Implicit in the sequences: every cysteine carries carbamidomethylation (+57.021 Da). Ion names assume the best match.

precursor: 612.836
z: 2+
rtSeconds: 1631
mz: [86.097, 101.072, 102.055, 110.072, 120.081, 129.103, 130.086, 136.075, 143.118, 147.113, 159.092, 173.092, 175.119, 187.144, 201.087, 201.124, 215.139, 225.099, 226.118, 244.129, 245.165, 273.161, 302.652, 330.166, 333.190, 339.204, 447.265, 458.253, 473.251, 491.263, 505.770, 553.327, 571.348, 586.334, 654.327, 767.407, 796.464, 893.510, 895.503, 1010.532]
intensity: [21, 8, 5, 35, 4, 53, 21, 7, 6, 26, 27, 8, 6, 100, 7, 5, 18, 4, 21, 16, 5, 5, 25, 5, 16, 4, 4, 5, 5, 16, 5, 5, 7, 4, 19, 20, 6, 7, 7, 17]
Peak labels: 147.11 (y1 +K), 333.19 (y2 +W), 491.26 (y4 +GT), 654.33 (y5 +Y), 767.41 (y6 +L), 895.50 (y7 +K), 1010.53 (y8 +D), 505.77 (y8++), 215.14 (b2 +TL), 330.17 (b3 +D), 458.25 (b4 +K), 571.35 (b5 +L), 129.10 (y1-H2O), 130.09 (y1-NH3), 473.25 (y4-H2O), 553.33 (b5-H2O), 187.14 (a2), 244.13 (internal DK), 86.10 (imm(L/I)), 136.08 (imm(Y)), 159.09 (imm(W))
Proposed sequence: TLDKLYGTWK
Probability correct: 99%
Alternatives: -
Formula: C58H89N13O16 | Intensity explained: 71% | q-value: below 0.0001 | From protein: Ribosomal protein l4 (EmuJ_000860300, A0A068YFM2) | Species: Echinococcus multilocularis | Residues whose order the peaks leave open: T1-L2, G7-T8

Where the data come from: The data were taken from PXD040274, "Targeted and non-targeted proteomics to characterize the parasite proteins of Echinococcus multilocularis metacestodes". The sample is from Echinococcus multilocularis. Sample details: material: metacestode vesicle tissue; method: nanoLC C18, Q Exactive, data-dependent label-free. Digested with trypsin. The spectra were recorded with HCD fragmentation.